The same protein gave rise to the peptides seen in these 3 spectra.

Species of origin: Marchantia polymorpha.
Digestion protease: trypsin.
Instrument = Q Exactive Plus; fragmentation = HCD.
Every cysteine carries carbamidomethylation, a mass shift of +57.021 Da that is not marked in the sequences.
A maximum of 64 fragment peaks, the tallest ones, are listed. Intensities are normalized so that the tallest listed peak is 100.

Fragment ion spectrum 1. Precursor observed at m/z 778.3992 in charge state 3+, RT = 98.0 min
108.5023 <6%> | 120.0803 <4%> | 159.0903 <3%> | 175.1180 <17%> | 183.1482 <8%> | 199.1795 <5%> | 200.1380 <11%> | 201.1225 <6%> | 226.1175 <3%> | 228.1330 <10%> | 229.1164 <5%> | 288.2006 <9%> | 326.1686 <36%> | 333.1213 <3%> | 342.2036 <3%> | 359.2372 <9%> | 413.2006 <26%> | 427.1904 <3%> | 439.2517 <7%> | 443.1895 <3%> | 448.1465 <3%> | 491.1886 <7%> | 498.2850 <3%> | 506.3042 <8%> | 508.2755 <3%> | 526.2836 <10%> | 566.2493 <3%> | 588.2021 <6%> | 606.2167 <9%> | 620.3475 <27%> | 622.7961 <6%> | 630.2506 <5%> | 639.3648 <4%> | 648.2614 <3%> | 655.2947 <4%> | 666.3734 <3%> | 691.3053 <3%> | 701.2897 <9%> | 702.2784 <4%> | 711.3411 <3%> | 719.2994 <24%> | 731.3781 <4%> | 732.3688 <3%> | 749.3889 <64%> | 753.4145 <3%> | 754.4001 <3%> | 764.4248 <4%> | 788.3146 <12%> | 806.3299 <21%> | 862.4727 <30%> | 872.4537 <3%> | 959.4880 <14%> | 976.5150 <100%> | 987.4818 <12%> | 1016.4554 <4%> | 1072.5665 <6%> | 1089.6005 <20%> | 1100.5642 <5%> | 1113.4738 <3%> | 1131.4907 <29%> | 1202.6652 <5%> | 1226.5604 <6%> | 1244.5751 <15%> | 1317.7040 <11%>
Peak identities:
y1+: 175.1180
y2+: 288.2006
y3+: 359.2372
y4+: 506.3042
y5+: 620.3475
y6+: 749.3889
y7+: 862.4727
y8+: 976.5150
y9+: 1089.6005
y11+: 1317.7040
y13++: 764.4248
b5+: 491.1886
b6+: 606.2167
b7+: 719.2994
b8+: 806.3299
b10+: 1016.4554
b11+: 1131.4907
b12+: 1244.5751
y6-H2O+: 731.3781
y6-NH3+: 732.3688
y8-NH3+: 959.4880
y9-NH3+: 1072.5665
b5-CH4SO+: 427.1904
b6-H2O+: 588.2021
b7-H2O+: 701.2897
b7-NH3+: 702.2784
b8-H2O+: 788.3146
b11-H2O+: 1113.4738
b12-H2O+: 1226.5604
a7+: 691.3053
int(IN-CO): 200.1380
int(IS): 201.1225
int(IN): 228.1330
int(DI): 229.1164
int(PID): 326.1686
int(M(ox)GQ): 333.1213
int(DISP): 413.2006
int(PIDL): 439.2517
int(M(ox)GQD): 448.1465
int(PIDLIN): 666.3734
Imm-F: 120.0803
Leading candidate: ASM(ox)GQDISPIDLINIENFALR [99%]

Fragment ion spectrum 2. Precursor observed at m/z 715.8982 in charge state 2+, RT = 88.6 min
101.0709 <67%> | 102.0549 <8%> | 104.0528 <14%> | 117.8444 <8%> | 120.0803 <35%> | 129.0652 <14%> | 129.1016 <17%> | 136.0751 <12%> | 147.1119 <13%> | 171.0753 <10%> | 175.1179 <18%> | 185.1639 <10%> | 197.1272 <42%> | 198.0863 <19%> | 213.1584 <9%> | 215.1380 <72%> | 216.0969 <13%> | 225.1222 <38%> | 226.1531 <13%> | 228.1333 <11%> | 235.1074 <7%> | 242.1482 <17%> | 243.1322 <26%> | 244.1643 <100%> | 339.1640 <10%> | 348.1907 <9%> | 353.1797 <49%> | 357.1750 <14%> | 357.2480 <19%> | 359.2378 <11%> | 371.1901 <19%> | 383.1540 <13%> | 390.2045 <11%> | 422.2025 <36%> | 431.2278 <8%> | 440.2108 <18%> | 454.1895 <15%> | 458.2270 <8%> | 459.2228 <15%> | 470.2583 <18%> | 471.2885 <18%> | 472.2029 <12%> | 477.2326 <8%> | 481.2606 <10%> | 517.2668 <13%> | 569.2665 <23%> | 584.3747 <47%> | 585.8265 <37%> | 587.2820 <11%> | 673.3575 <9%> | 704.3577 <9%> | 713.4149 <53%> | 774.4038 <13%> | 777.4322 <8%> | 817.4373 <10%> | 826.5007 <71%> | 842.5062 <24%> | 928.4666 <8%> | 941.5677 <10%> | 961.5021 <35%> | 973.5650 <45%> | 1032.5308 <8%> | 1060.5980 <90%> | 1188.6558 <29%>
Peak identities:
y1+: 147.1119
y2+: 244.1643
y3+: 357.2480
y4+: 471.2885
y5+: 584.3747
y6+: 713.4149
y7+: 826.5007
y8+: 973.5650
y9+: 1060.5980
y10+: 1188.6558
b2+: 243.1322
b3+: 371.1901
b4+: 458.2270
y1-H2O+: 129.1016
y2-H2O+: 226.1531
y10-H2O++: 585.8265
b2-H2O+: 225.1222
b3-H2O+: 353.1797
b4-H2O+: 440.2108
b5-H2O+: 587.2820
a1+: 102.0549
a2+: 215.1380
int(QS-H2O): 198.0863
int(QS): 216.0969
int(LN): 228.1333
int(SF): 235.1074
int(LQ): 242.1482
int(ELN-H2O): 339.1640
int(SFL): 348.1907
int(ELN): 357.1750
int(LELN): 470.2583
int(SFLE): 477.2326
Imm-Q: 101.0709
Imm-F: 120.0803
Leading candidate: ELQSFLELNLPK [99%]

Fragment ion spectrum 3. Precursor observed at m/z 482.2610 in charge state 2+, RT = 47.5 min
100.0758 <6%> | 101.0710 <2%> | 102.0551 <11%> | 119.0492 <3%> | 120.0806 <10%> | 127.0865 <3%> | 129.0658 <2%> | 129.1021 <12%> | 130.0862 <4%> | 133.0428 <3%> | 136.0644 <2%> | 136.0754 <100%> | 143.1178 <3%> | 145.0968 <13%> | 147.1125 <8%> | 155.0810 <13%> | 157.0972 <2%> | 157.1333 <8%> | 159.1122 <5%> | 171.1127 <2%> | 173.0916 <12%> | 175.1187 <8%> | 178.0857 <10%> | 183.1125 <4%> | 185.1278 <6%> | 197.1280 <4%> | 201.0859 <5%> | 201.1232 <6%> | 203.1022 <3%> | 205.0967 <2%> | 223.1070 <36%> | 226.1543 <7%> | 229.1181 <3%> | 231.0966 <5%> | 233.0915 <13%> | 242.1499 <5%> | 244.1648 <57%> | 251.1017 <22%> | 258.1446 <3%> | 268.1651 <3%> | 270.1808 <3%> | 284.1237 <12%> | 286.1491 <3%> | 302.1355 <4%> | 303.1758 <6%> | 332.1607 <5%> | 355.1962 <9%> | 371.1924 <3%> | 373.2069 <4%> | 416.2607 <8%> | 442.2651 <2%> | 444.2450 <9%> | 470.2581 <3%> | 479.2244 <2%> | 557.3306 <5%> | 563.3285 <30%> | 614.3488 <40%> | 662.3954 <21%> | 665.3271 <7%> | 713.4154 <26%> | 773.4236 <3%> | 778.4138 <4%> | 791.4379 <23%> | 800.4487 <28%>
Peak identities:
y1+: 147.1125
y2+: 244.1648
y3+: 373.2069
y4+: 444.2450
y5+: 557.3306
y6+: 614.3488
y7+: 713.4154
y8+: 800.4487
b2+: 251.1017
y1-H2O+: 129.1021
y1-NH3+: 130.0862
y2-H2O+: 226.1543
y3-H2O+: 355.1962
b2-H2O+: 233.0915
b3-H2O+: 332.1607
a2+: 223.1070
int(GL-CO): 143.1178
int(VG): 157.0972
int(LA-CO): 157.1333
int(GL): 171.1127
int(AE-CO): 173.0916
int(LA): 185.1278
int(AE): 201.0859
int(GLA): 242.1499
int(VGL): 270.1808
int(GLAE): 371.1924
Imm-E: 102.0551
Imm-Y: 136.0754
Leading candidate: YSVGLAEPK [99%]

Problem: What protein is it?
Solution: Nucleolar protein 56 (AXG93_2415s1090, A0A176VUP9).

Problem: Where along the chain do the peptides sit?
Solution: ELQSFLELNLPK (118-129), YSVGLAEPK (138-146), ASMGQDISPIDLINIENFALR (297-317).

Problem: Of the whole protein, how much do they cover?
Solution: The coverage comes to 42 of 618 residues, or 7%.